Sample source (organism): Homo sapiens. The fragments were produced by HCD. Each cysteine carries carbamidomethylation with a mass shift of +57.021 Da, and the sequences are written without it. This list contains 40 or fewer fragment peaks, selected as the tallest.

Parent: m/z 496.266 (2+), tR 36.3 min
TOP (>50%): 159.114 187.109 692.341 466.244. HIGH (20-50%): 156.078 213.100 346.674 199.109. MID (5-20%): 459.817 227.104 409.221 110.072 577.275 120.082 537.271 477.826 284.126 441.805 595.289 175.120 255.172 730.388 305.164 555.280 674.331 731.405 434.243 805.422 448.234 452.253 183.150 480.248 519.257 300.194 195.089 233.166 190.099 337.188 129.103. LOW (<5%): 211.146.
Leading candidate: SVLPEGPVGH, 0.99
Modifications: none
Calculated monoisotopic mass: 990.5134 Da
Matched intensity: 78%
Protein's organism: Homo sapiens
Residues the ladder does not order: S1-V2, P7-V8
Matched peaks:
* 156.078 = y1
* 213.100 = y2
* 409.221 = y4
* 466.244 = y5
* 595.289 = y6
* 692.341 = y7
* 346.674 = y7(2+)
* 805.422 = y8
* 187.109 = b2
* 300.194 = b3
* 195.089 = y2-18
* 577.275 = y6-18
* 674.331 = y7-18
* 159.114 = a2
* 183.150 = int. LP-28
* 199.109 = int. PE-28
* 211.146 = int. LP
* 227.104 = int. PE
* 284.126 = int. PEG
* 480.248 = int. PEGPV
* 537.271 = int. PEGPVG
* 110.072 = immonium H